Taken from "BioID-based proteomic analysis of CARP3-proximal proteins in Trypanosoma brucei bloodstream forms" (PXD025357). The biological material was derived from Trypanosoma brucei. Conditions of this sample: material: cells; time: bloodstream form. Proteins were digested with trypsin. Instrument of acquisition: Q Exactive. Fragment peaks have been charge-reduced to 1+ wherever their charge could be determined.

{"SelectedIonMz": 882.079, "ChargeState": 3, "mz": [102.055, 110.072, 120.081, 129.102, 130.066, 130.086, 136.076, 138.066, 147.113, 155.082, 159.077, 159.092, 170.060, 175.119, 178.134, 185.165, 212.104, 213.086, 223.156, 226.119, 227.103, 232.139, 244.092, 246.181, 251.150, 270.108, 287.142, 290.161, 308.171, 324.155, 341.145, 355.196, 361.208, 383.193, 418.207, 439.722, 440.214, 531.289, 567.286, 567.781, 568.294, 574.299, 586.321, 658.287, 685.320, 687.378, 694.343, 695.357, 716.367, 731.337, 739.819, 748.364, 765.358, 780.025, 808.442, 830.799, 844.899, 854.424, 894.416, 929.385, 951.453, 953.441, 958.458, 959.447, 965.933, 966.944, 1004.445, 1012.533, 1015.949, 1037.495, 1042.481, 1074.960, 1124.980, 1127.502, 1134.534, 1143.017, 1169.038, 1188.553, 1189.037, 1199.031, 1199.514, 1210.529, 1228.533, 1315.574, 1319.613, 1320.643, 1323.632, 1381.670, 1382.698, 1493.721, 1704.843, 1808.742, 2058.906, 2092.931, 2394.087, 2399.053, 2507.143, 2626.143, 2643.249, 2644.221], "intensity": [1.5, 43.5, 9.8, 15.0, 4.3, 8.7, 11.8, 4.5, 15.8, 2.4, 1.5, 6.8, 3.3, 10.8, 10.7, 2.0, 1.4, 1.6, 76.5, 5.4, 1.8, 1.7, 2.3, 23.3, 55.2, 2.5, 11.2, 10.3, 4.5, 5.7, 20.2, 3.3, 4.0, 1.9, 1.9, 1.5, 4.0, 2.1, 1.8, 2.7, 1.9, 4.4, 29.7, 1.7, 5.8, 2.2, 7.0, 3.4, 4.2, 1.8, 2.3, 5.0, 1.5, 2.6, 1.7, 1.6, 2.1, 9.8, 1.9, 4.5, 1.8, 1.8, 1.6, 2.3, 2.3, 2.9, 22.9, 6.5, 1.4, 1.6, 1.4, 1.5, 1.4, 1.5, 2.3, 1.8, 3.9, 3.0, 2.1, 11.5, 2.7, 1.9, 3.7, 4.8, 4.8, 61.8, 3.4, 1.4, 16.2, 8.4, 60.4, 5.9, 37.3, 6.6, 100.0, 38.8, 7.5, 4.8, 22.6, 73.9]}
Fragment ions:
imm(E) 102.055
imm(H) 110.072
imm(F) 120.081
y1-18 129.102
y1-17 130.086
y1 147.113
GP internal 155.082
imm(W) 159.092
a2 223.156
PQ internal 226.119
PE internal 227.103
QD internal 244.092
y2 246.181
b2 251.150
b3-18 290.161
b3 308.171
PQD internal 341.145
y3 361.208
PQDV internal 440.214
y5 586.321
y8 958.458
y16(2+) 966.944
y19(2+) 1169.038
y20-18(2+) 1188.553
y20-17(2+) 1189.037
y11-17 1323.632
b17 2058.906
y17 2092.931
y20 2394.087
b20 2399.053
y21 2507.143
precursor 2644.221
Leading candidate: HIGPFC[Carbamidomethyl]FSQTERPEGWEPQDVK - 90%
Modified residues: carbamidomethylation on C6
Calculated mass: 2643.2176 Da
Matched intensity: 60%
Bond coverage: 10 of 21
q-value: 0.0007
From protein: non-specific serine/threonine protein kinase (Tb09.160.4770, Q38ES8)
Taxon: Trypanosoma brucei